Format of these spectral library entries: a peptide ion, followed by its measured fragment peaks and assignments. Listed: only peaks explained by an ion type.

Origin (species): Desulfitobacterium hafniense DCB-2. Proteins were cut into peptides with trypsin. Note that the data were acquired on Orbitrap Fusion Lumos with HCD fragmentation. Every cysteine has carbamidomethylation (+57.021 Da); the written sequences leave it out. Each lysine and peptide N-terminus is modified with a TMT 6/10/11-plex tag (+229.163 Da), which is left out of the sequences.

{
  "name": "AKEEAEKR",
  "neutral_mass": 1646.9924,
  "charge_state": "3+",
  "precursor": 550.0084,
  "mz": [175.120, 230.171, 266.694, 366.734, 431.256, 458.781, 532.380, 544.333, 732.460, 787.513, 916.556, 1116.636],
  "rel": [76, 100, 58, 48, 33, 16, 33, 87, 16, 21, 23, 27],
  "ann": ["y1", "cleaved tag", "y2++", "y4++", "y5++", "b4++", "y2", "p-NH3+++", "y4", "b3", "b4", "b6"]
}
Probability correct: 98%